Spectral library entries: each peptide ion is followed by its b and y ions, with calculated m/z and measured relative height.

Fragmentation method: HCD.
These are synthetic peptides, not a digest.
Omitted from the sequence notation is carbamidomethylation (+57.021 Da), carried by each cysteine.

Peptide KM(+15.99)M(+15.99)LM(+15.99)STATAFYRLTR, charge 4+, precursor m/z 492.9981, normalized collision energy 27
mz 175.119 abund 14 y1; mz 268.632 abund 5 b4^2+; mz 276.138 abund 2 b2; mz 342.150 abund 19 b5^2+; mz 354.711 abund 2 y5^2+
mz 423.173 abund 14 b3; mz 428.245 abund 6 y6^2+; mz 463.764 abund 16 y7^2+; mz 514.288 abund 52 y8^2+; mz 536.257 abund 39 b4
mz 549.806 abund 100 y9^2+; mz 565.275 abund 6 b14^3+; mz 565.285 abund 6 y14^3+; mz 600.330 abund 41 y10^2+; mz 643.846 abund 95 y11^2+
mz 683.292 abund 10 b5; mz 717.364 abund 8 y12^2+

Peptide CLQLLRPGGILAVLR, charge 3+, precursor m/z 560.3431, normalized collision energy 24
mz 274.122 abund 19 b2; mz 392.729 abund 7 b6^2+; mz 402.181 abund 8 b3; mz 448.290 abund 2 y9^2+; mz 458.309 abund 3 y4
mz 526.340 abund 15 y10^2+; mz 571.393 abund 2 y5; mz 582.882 abund 27 y11^2+; mz 639.424 abund 41 y12^2+; mz 703.454 abund 100 y13^2+
mz 759.996 abund 7 y14^2+; mz 784.450 abund 2 b6; mz 895.572 abund 5 y9

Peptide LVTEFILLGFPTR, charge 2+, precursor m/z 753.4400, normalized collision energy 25
mz 175.119 abund 2 y1; mz 213.160 abund 22 b2; mz 314.207 abund 8 b3; mz 373.219 abund 30 y3; mz 443.250 abund 8 b4
mz 520.288 abund 28 y4; mz 577.309 abund 100 y5; mz 590.318 abund 16 b5; mz 647.364 abund 4 y11^2+; mz 690.393 abund 39 y6
mz 703.403 abund 21 b6; mz 803.477 abund 49 y7; mz 816.487 abund 18 b7; mz 916.561 abund 30 y8; mz 929.571 abund 8 b8
mz 986.592 abund 6 b9; mz 1063.630 abund 22 y9; mz 1192.672 abund 8 y10; mz 1293.720 abund 31 y11

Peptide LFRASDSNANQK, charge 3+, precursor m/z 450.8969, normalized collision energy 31
mz 147.113 abund 49 y1; mz 275.171 abund 20 y2; mz 345.682 abund 9 b6^2+; mz 389.214 abund 43 y3; mz 460.251 abund 88 y4
mz 545.765 abund 26 y10^2+; mz 574.294 abund 43 y5; mz 602.789 abund 14 b11^2+; mz 619.300 abund 100 y11^2+; mz 661.326 abund 18 y6
mz 690.357 abund 69 b6; mz 777.389 abund 38 b7; mz 891.432 abund 12 b8

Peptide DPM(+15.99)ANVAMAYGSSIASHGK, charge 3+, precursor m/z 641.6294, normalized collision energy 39
mz 147.113 abund 100 y1; mz 204.134 abund 28 y2; mz 213.087 abund 17 b2; mz 341.193 abund 39 y3; mz 428.225 abund 22 y4
mz 431.159 abund 12 b4; mz 499.262 abund 32 y5; mz 545.202 abund 19 b5; mz 612.346 abund 18 y6; mz 644.271 abund 24 b6
mz 699.378 abund 9 y7; mz 715.308 abund 26 b7; mz 786.410 abund 22 y8; mz 843.432 abund 33 y9; mz 1006.495 abund 9 y10
mz 1077.532 abund 11 y11

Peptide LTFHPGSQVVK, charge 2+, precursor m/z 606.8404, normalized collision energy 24
mz 147.113 abund 24 y1; mz 215.139 abund 18 b2; mz 246.181 abund 14 y2; mz 426.240 abund 12 y8^2+; mz 499.266 abund 35 b4
mz 499.775 abund 31 y9^2+; mz 714.414 abund 100 y7; mz 998.542 abund 14 y9; mz 1066.568 abund 17 b10

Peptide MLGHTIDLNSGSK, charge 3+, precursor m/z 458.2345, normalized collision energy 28
mz 147.113 abund 7 y1; mz 234.145 abund 4 y2; mz 245.132 abund 8 b2; mz 246.624 abund 3 y5^2+; mz 270.634 abund 3 b5^2+
mz 291.166 abund 8 y3; mz 303.166 abund 2 y6^2+; mz 360.680 abund 3 y7^2+; mz 378.198 abund 15 y4; mz 384.689 abund 6 b7^2+
mz 439.212 abund 4 b4; mz 467.746 abund 1 y9^2+; mz 492.241 abund 23 y5; mz 536.275 abund 26 y10^2+; mz 540.260 abund 6 b5
mz 564.786 abund 58 y11^2+; mz 605.325 abund 17 y6; mz 621.328 abund 100 y12^2+; mz 720.352 abund 40 y7; mz 768.371 abund 12 b7
mz 833.436 abund 16 y8; mz 881.455 abund 3 b8; mz 934.484 abund 22 y9

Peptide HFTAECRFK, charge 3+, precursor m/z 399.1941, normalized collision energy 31
mz 147.113 abund 52 y1; mz 285.135 abund 100 b2; mz 294.181 abund 12 y2; mz 305.660 abund 77 y4^2+; mz 386.182 abund 51 b3
mz 405.700 abund 30 y6^2+; mz 451.701 abund 40 b7^2+; mz 456.224 abund 74 y7^2+; mz 457.219 abund 71 b4; mz 525.235 abund 22 b8^2+
mz 529.758 abund 95 y8^2+; mz 586.262 abund 17 b5; mz 610.313 abund 57 y4; mz 739.356 abund 51 y5; mz 810.393 abund 46 y6
mz 911.440 abund 16 y7